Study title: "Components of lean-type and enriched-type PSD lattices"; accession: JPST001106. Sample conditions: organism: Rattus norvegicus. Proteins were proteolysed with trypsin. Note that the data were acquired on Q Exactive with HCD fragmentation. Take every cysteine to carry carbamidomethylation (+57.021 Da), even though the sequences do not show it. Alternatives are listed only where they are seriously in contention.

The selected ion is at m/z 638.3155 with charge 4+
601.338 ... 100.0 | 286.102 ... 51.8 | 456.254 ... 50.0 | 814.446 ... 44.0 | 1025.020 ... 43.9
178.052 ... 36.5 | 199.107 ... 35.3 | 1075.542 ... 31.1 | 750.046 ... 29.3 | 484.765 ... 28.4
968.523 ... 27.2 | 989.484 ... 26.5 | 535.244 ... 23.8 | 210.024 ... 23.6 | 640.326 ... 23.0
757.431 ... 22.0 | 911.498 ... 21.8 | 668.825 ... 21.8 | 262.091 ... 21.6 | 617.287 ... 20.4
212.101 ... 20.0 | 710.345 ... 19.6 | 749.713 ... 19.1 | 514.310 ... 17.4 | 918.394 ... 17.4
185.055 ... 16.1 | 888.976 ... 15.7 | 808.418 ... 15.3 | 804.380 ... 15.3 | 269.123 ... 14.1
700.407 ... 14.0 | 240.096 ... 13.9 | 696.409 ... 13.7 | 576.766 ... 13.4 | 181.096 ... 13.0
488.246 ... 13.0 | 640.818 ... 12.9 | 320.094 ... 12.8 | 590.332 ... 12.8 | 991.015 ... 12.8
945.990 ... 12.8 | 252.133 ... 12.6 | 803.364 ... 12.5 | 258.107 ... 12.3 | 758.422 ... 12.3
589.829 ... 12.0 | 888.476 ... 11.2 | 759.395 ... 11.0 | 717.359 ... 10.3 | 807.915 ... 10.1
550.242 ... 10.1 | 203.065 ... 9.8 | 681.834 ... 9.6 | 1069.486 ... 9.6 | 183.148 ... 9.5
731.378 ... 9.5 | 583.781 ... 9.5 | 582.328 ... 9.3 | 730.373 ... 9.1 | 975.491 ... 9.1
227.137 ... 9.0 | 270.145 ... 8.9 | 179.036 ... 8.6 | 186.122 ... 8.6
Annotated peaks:
TP-H2O internal 181.10
b2-H2O 185.06
y2-H2O 186.12
TP internal 199.11
b2 203.07
GPG internal 212.10
PTA-H2O internal 252.13
GPGG internal 269.12
PTA internal 270.15
b3-H2O 286.10
y10++ 456.25
y11++ 484.77
y5 514.31
y13++ 589.83
y13++ isotope 590.33
y6 601.34
y7 700.41
y22+++ 717.36
y23+++ 749.71
y23+++ isotope 750.05
y8 757.43
y9 814.45
y18++ 888.48
y18++ isotope 888.98
y10 911.50
y19++ 945.99
y11 968.52
y21++ 1025.02
y22++ 1075.54
Peptide call: DSTPTASDSQRPEPLGPGGVSGRPGK
Probability: 99%
Lower-ranked matches: none close
Calculated mass: 2549.2470 Da
Share of listed intensity explained: 58%
Bond coverage: 14 of 25
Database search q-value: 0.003